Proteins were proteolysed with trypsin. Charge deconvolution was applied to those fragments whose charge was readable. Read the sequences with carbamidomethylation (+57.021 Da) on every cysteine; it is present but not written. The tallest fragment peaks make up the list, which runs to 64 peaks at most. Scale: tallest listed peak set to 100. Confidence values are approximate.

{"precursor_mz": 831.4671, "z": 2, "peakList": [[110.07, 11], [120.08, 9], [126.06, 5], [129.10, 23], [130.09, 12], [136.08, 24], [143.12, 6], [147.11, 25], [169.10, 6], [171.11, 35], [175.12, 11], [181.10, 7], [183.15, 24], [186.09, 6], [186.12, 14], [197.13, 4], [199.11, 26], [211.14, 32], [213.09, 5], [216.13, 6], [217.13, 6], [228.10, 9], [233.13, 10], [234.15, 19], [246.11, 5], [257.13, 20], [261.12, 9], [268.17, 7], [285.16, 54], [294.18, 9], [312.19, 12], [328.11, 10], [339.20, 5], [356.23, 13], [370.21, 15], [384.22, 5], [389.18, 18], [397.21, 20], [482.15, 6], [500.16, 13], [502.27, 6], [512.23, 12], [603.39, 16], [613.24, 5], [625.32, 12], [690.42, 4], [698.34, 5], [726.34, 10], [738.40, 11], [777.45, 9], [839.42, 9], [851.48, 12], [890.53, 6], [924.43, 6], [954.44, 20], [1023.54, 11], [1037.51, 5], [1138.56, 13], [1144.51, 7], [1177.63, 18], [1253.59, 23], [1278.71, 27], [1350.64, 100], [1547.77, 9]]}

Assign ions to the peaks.
120.08	immonium F
129.10	y1-18
130.09	y1-17
136.08	immonium Y
143.12	a2
147.11	y1
171.11	b2
285.16	b3
294.18	y2
356.23	a4
384.22	b4
389.18	int. PYQ
502.27	int. PYQI
603.39	y5
690.42	y6
777.45	y7
890.53	y8
1278.71	y11

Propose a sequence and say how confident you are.
VANVPYQISSPLVFK (0.99)